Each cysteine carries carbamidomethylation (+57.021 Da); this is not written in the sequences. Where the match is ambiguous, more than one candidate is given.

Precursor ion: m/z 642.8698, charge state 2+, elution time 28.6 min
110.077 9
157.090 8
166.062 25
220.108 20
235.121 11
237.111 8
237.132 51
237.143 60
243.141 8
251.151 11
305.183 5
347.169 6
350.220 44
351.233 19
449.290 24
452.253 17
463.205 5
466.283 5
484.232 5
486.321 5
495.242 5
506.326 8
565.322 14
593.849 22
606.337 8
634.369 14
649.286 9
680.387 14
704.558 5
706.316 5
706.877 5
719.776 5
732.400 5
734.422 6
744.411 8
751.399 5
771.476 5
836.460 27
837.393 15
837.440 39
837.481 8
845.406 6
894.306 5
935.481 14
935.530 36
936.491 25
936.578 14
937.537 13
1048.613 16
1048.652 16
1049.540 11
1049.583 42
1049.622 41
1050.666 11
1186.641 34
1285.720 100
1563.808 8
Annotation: 237.132 is b2 | 305.183 is y3 | 350.220 is b3 | 449.290 is b4 | 452.253 is y4 | 634.369 is precursor-17^2 | 836.460 is y8 | 935.530 is y9 | 1048.613 is y10
Best match: VHLVGVDIFTGK
Est. probability: 90%
Alternatives: none
PTMs: none; Chemical formula: C60H97N15O16; Bond coverage: 5 of 11; Observed mass: 1283.725 Da; Order not fixed by the main ion series: V1-H2, G5-I8, T10-K12

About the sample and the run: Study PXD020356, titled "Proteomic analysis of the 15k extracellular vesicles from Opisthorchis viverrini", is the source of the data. The sample was obtained from Opisthorchis viverrini. 15k EVs trypsin-shaved for surface peptides; sonicated to release cargo; pellet solubilised in Triton X-100/SDS for membrane proteins; SDS-PAGE in-gel digestion; Zip-Tip desalting; nanoLC C18 3-40% acetonitrile gradient; TripleTOF 6600 positive-mode IDA. Conditions of this sample: material: extracellular vesicles pelleting at 15,000 g (microvesicles); extract: EV cargo (luminal) proteins. Proteins were proteolysed with trypsin. Instrument | TripleTOF 6600.